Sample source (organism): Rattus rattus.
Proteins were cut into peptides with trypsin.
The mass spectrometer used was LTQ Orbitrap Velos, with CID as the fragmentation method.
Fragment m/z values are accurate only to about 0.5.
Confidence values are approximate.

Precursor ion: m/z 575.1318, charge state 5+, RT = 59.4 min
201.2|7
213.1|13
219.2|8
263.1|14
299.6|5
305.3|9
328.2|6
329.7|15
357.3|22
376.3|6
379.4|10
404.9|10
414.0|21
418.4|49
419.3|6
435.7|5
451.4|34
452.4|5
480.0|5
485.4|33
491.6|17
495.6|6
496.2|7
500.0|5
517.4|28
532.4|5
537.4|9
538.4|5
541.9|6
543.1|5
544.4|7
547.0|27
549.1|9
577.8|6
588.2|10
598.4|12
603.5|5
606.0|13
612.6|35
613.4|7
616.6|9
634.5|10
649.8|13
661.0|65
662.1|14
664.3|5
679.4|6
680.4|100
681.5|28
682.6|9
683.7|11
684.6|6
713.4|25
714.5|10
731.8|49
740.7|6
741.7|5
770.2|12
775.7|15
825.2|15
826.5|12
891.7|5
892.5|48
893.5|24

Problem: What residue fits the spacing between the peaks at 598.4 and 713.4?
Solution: Observed 115.0, residue mass 115.0, matched to aspartate (D).

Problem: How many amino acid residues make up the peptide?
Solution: The peptide has 17 residues.

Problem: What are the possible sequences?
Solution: [iTRAQ8plex]-LFDPDPQK[iTRAQ8plex]VLQGVIDM[Oxidation]K[iTRAQ8plex]
Reliability: 0.99

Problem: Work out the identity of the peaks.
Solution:
  451.4 y1
  598.4 y2
  713.4 y3
  357.3 y3^2+
  826.5 y4
  414.0 y4^2+
  612.6 y8^2+
  661.0 y12^3+
  731.8 y14^3+
  418.4 b1
  680.4 b3
  892.5 b5
  775.7 b8^2+
  825.2 b9^2+
  537.4 a2
  419.3 b1 M+1
  452.4 y1 M+1
  681.5 b3 M+1
  714.5 y3 M+1
  893.5 b5 M+1

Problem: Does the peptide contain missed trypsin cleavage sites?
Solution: The number of missed sites is 1: after K8.